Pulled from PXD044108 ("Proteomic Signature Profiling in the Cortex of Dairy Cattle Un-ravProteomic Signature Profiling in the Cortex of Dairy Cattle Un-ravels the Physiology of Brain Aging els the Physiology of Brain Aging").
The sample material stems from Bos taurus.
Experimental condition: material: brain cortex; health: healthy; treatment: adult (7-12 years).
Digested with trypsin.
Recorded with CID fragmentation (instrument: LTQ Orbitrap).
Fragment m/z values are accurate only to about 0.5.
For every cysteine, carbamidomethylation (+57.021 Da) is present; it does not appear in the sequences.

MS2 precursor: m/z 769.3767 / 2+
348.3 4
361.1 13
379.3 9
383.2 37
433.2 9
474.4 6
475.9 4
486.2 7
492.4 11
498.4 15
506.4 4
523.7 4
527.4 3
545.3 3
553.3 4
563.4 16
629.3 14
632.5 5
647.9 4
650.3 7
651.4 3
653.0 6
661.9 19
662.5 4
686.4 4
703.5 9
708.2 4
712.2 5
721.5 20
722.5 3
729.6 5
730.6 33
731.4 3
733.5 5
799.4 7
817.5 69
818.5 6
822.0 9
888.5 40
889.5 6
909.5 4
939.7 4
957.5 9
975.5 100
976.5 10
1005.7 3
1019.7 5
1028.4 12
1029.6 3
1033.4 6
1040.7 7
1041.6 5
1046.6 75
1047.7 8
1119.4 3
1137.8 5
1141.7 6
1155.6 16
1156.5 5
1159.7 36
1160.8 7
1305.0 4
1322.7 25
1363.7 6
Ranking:
1. SKYLASASTMDHAR, probability 99%
Modifications: none
Formula: C64H104N20O22S
Mass error: +2.2 ppm
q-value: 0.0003
Protein match: Myelin basic protein (MBP, P02687)
Residues: 10-23
Taxon: Bos taurus
Measured neutral mass: 1536.739 Da
Residues whose order the peaks leave open: S1-K2, H12-A13
Fragment ions: 975.5 -> y(9); 1046.6 -> y(10); 817.5 -> y(7); 888.5 -> y(8); 383.2 -> y(3); 1159.7 -> y(11); 730.6 -> y(6); 1322.7 -> y(12); 721.5 -> b(7); 661.9 -> y(12)^2; 563.4 -> b(5); 1155.6 -> b(11); 498.4 -> y(4); 629.3 -> y(5); 492.4 -> b(4); 976.5 -> y(9) M+1; 379.3 -> b(3); 957.5 -> y(9)-H2O; 703.5 -> b(7)-H2O; 1047.7 -> y(10) M+1; 799.4 -> y(7)-H2O; 1160.8 -> y(11) M+1; 1040.7 -> b(10); 1363.7 -> b(13); 818.5 -> y(7) M+1; 474.4 -> b(4)-H2O; 1141.7 -> y(11)-H2O; 889.5 -> y(8) M+1; 1041.6 -> b(10) M+1; 1156.5 -> b(11) M+1; 632.5 -> b(6)-H2O; 909.5 -> b(9); 731.4 -> y(6) M+1; 722.5 -> b(7) M+1; 545.3 -> b(5)-H2O